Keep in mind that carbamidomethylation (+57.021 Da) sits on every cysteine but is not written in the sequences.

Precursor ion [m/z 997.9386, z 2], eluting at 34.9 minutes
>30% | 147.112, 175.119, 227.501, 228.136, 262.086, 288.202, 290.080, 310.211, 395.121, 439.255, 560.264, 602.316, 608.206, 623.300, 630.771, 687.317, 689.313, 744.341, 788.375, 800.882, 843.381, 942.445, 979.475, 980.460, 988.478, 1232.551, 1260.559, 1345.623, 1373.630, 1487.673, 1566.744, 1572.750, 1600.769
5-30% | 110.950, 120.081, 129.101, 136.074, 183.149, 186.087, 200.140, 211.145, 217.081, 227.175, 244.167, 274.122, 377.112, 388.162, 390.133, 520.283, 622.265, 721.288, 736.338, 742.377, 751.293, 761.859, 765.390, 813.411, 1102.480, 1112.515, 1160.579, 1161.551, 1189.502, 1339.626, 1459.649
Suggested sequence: GQMSRPGEVCSALNLCES
Confidence in the match: 99%
Other possibilities: nothing close
Modified residues: only the fixed ones; Elemental formula: C78H131N25O30S3; Precursor mass error: -1.5 ppm; Share of listed intensity explained: 36%; Cleavages seen: 10 of 17; Organism: Bos taurus; Peptide ends: one end was not made by the enzyme
Ions assigned: 186.087 b_2, 217.081 y_2-18, 377.112 y_3-18, 388.162 internal-NLC, 395.121 y_3, 560.264 b_5, 622.265 b_12-17^2+, 630.771 b_12^2+, 687.317 b_13^2+, 744.341 b_14^2+, 800.882 b_15^2+, 843.381 b_8, 942.445 b_9, 1102.480 b_10, 1189.502 b_11, 1232.551 a_12, 1260.559 b_12, 1373.630 b_13, 1487.673 b_14, 1600.769 b_15

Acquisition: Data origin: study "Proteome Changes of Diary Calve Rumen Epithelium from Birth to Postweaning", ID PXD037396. Organism of origin: Bos taurus. Recorded for this sample: strain: Holstein; material: rumen epithelium. Cleaved with trypsin. Mass spectrometer: Q Exactive HF. Fragmentation method: HCD.